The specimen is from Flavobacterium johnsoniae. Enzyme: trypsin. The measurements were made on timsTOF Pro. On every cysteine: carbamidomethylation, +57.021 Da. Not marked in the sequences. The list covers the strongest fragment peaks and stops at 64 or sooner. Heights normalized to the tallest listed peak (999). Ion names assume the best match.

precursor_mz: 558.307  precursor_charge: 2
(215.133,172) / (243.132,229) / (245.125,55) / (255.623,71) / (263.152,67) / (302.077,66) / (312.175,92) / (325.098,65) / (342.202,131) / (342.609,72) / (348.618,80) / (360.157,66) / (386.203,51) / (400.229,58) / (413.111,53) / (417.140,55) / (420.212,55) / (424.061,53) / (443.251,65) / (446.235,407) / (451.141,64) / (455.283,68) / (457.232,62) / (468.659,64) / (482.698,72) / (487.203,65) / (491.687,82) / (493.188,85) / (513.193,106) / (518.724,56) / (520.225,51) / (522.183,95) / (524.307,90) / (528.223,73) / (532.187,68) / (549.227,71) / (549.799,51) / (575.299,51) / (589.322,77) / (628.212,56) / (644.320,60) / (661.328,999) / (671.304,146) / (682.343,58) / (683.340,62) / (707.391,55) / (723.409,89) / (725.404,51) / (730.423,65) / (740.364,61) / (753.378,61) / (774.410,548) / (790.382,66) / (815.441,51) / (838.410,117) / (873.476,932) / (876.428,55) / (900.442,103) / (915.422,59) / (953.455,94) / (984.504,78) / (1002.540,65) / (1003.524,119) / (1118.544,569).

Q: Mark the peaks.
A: 661.328 (y6), 873.476 (y8), 774.410 (y7), 446.235 (y4), 243.132 (b2), 342.202 (b3), 984.504 (y9-H2O), 455.283 (b4), 443.251 (int(EVIT)), 1002.540 (y9), 245.125 (y2-NH3), 549.799 (precursor-NH3(2+))

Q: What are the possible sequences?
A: IEVITNPSSR, probability 99%

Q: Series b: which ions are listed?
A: b2, b3 and b4.

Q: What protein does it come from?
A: TonB-dependent Receptor Plug Domain (SAMN05444388_11441, A0A1M5ULM7), residues 200 to 209.

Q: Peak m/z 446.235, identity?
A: m/z 446.235 is identified as y4, representing the last 4 residues (PSSR), charge 1+.

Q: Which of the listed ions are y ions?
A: y4, y6, y7, y8 and y9.